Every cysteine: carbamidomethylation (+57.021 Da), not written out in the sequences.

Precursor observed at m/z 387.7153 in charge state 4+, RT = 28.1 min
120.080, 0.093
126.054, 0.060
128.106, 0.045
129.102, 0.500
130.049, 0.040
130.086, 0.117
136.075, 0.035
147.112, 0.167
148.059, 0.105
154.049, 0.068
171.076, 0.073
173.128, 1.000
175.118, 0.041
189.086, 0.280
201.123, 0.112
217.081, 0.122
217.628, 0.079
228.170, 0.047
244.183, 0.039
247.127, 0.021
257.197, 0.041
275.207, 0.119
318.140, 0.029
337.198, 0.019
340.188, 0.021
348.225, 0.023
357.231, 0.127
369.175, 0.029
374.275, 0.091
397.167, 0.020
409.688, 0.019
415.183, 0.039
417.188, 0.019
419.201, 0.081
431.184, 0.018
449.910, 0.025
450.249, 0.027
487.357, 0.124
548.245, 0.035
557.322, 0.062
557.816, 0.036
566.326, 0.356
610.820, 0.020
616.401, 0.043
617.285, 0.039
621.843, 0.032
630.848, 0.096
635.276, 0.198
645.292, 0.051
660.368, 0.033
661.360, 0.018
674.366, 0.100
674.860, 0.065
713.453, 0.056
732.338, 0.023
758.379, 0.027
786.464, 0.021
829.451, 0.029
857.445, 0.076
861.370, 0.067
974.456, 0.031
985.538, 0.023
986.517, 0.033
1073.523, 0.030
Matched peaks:
| m/z | ion |
|---|---|
| 147.112 | y1 +K |
| 275.207 | y2 +K |
| 374.275 | y3 +V |
| 487.357 | y4 +L |
| 244.183 | y4^2 |
| 616.401 | y5 +E |
| 713.453 | y6 +P |
| 357.231 | y6^2 |
| 566.326 | y9^2 +FRD |
| 630.848 | y10^2 +E |
| 674.366 | y11^2 +S |
| 449.910 | y11^3 |
| 201.123 | b2 +SL |
| 129.102 | y1-18 |
| 130.086 | y1-17 |
| 257.197 | y2-18 |
| 348.225 | y6-18^2 |
| 557.322 | y9-18^2 |
| 557.816 | y9-17^2 |
| 621.843 | y10-18^2 |
| 409.688 | b7-17^2 |
| 173.128 | a2 |
| 189.086 | int(SE-28) |
| 217.081 | int(SE) |
| 228.170 | int(VK) |
| 340.188 | int(PEL) |
| 419.201 | int(FRD) |
| 548.245 | int(EFRD) |
| 120.080 | imm. F |
| 450.249 | y11^3 iso1 |
Proposed sequence: SLSEFRDPELVKK
Assignment confidence: confident, 99%
Molecular formula: C69H114N18O22
Calculated monoisotopic mass: 1546.8355 Da
Bond coverage: 9 of 12
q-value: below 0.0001
Taxon: Caenorhabditis elegans

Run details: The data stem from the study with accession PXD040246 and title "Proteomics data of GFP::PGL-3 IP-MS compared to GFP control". The biological source of the sample is Caenorhabditis elegans. Conditions of this sample: material: embryos; treatment: heat stress (26 °C); extract: GFP-Trap immunoprecipitation. Protease used: trypsin. Instrument: Orbitrap Exploris 480, HCD.